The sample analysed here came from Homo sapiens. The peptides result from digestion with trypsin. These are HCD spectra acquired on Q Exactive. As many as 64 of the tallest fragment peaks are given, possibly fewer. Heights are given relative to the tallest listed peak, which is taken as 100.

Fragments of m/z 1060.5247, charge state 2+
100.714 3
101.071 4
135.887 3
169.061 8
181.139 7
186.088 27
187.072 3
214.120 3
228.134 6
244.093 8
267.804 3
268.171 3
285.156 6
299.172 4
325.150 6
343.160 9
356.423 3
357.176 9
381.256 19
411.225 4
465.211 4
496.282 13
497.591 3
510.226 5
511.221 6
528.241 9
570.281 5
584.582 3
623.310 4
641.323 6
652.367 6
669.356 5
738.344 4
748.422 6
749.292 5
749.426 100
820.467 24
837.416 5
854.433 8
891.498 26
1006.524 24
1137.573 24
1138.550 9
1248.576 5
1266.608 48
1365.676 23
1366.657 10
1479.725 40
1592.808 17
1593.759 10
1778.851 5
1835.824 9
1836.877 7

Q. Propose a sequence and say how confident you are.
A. {"GQVGGEINVEMDAAPGVDLSR[Label:13C(6)]": "almost certain"}

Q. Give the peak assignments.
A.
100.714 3 unassigned
101.071 4 immonium Q
135.887 3 unassigned
169.061 8 b2-NH3
181.139 7 y1
186.088 27 b2
187.072 3 int GE
214.120 3 int NV
228.134 6 int QV
244.093 8 int GGE
267.804 3 unassigned
268.171 3 y2
285.156 6 b3
299.172 4 unassigned
325.150 6 b4-NH3
343.160 9 int NVE
356.423 3 unassigned
357.176 9 int EIN
381.256 19 y3
411.225 4 unassigned
465.211 4 unassigned
496.282 13 y4
497.591 3 unassigned
510.226 5 b6-H2O
511.221 6 b6-NH3
528.241 9 b6
570.281 5 unassigned
584.582 3 unassigned
623.310 4 b7-H2O
641.323 6 b7
652.367 6 y6
669.356 5 unassigned
738.344 4 b8-NH3
748.422 6 unassigned
749.292 5 unassigned
749.426 100 y7
820.467 24 y8
837.416 5 b9-NH3
854.433 8 b9
891.498 26 y9
1006.524 24 y10
1137.573 24 y11
1138.550 9 unassigned
1248.576 5 unassigned
1266.608 48 y12
1365.676 23 y13
1366.657 10 unassigned
1479.725 40 y14
1592.808 17 y15
1593.759 10 unassigned
1778.851 5 y17
1835.824 9 unassigned
1836.877 7 unassigned

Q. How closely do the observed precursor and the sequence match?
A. m/z calculated: 1060.5228. Resulting error: +1.8 ppm.

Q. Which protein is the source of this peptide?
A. Keratin, type I cytoskeletal 17 (KRT17, Q04695), residues 231 to 251.

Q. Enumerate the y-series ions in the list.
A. y1, y2, y3, y4, y6, y7, y8, y9, y10, y11, y12, y13, y14, y15 and y17.